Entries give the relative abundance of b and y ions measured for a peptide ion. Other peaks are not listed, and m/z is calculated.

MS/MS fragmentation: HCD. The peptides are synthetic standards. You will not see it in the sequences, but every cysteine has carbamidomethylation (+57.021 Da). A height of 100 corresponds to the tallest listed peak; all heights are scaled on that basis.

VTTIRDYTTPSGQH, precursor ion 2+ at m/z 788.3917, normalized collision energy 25
156.077|100 [y1], 525.242|100 [y5], 1051.542|75 [b9], 1420.707|50 [b13]

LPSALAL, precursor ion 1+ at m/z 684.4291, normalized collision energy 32
203.139|6 [y2], 211.144|16 [b2], 298.176|16 [b3], 369.213|100 [b4], 482.297|39 [b5]
553.334|28 [b6], 571.345|22 [y6]

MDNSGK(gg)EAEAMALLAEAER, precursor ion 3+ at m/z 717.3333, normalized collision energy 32
175.119|17 [y1], 247.075|10 [b2], 304.162|5 [y2], 344.685|2 [y6++], 361.118|4 [b3]
375.199|16 [y3], 448.150|4 [b4], 474.198|3 [b8++], 504.241|29 [y4], 505.171|2 [b5]
538.719|4 [b9++], 574.238|13 [b10++], 575.278|100 [y5], 639.758|6 [b11++], 675.277|6 [b12++]
688.362|86 [y6], 747.309|4 [b6], 801.446|53 [y7], 872.484|51 [y8], 947.389|6 [b8]
1003.524|17 [y9], 1074.561|10 [y10], 1147.468|13 [b10], 1203.604|4 [y11], 1274.641|3 [y12]
1278.509|3 [b11], 1349.546|8 [b12], 1403.683|1 [y13]

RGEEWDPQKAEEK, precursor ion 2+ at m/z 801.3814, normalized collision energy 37
147.113|6 [y1], 214.130|1 [b2], 276.155|7 [y2], 343.172|3 [b3], 405.198|3 [y3]
472.215|9 [b4], 476.235|12 [y4], 599.286|8 [b10++], 604.330|6 [y5], 630.299|2 [y10++]
658.294|5 [b5], 663.807|2 [b11++], 728.329|2 [b12++], 773.321|100 [b6], 829.441|14 [y7]
870.374|3 [b7], 998.433|19 [b8], 1126.528|5 [b9], 1130.548|1 [y9], 1197.565|1 [b10]
1326.607|3 [b11], 1455.650|1 [b12]

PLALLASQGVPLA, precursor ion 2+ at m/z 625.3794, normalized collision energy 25
203.139|3 [y2], 211.144|26 [b2], 282.181|5 [b3], 300.192|100 [y3], 395.265|4 [b4]
508.349|7 [b5], 579.386|8 [b6], 666.419|2 [b7], 671.372|1 [y7], 794.477|3 [b8]
851.499|17 [b9], 950.567|36 [b10]

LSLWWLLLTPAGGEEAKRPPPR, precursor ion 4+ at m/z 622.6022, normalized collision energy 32
175.119|2 [y1], 201.123|5 [b2], 272.172|3 [y2], 314.207|1 [b3], 411.259|2 [y7++]
454.581|35 [y13+++], 466.277|7 [y4], 475.780|2 [y8++], 488.264|6 [y14+++], 500.287|3 [b4]
568.812|2 [y10++], 597.323|22 [y11++], 632.841|29 [y12++], 681.368|100 [y13++], 686.366|5 [b5]
731.892|24 [y14++], 788.434|15 [y15++], 799.450|8 [b6], 844.976|7 [y16++], 901.518|4 [y17++]
912.534|5 [b7]